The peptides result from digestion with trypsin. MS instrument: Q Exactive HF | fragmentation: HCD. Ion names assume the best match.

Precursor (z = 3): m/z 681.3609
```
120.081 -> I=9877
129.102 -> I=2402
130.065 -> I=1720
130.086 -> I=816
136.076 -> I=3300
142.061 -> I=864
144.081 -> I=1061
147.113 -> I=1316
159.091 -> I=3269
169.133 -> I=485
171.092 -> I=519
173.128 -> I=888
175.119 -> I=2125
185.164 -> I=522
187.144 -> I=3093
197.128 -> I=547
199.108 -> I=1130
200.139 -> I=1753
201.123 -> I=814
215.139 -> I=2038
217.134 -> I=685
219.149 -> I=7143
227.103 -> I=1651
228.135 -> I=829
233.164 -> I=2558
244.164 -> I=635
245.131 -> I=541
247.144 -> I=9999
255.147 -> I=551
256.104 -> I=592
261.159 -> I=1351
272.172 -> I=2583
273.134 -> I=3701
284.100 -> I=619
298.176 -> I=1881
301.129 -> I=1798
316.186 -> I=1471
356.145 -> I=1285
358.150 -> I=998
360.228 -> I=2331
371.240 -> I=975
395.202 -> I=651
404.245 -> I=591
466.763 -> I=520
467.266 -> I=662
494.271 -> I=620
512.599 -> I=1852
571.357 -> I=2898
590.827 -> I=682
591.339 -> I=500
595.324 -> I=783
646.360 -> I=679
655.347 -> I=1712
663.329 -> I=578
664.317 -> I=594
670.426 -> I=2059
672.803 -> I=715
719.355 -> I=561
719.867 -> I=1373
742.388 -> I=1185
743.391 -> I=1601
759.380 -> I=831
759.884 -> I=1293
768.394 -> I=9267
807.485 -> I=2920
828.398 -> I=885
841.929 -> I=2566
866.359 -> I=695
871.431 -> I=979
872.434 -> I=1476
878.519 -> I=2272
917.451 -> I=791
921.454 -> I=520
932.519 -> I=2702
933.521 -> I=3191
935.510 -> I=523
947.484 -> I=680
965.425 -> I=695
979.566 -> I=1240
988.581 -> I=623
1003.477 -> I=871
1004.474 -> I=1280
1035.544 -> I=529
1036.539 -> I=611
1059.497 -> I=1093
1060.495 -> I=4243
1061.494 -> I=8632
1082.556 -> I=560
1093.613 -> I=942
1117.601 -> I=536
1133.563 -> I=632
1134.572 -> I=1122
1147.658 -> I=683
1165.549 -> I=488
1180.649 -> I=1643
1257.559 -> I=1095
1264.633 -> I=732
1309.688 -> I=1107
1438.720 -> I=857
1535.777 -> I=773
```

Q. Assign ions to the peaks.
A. y1 at 175.119, y2 at 272.172, y3 at 371.240, y5 at 571.357, y6 at 670.426, y7 at 807.485, y7(2+) at 404.245, y8 at 878.519, y9 at 979.566, y10 at 1093.613, y11 at 1180.649, y11(2+) at 590.827, y12 at 1309.688, y12(2+) at 655.347, y13 at 1438.720, y13(2+) at 719.867, y14 at 1535.777, y14(2+) at 768.394, y15(2+) at 841.929, b2 at 247.144, b3 at 360.228, y2-NH3 at 255.147, y14-NH3(2+) at 759.884, a2 at 219.149, VP-CO internal at 169.133, SL-CO internal at 173.128, VP internal at 197.128, PE-CO internal at 199.108, SL internal at 201.123, FP-CO internal at 217.134, PE internal at 227.103, FI-CO internal at 233.164, FP internal at 245.131, FI internal at 261.159, PEE internal at 356.145, AHVS internal at 395.202, immonium F at 120.081

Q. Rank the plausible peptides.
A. {"VFIFPEESNTAHVSLVPR": 0.99}

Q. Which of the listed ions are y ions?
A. y1, y2, y3, y5, y6, y7, y8, y9, y10, y11, y12, y13, y14 and y15.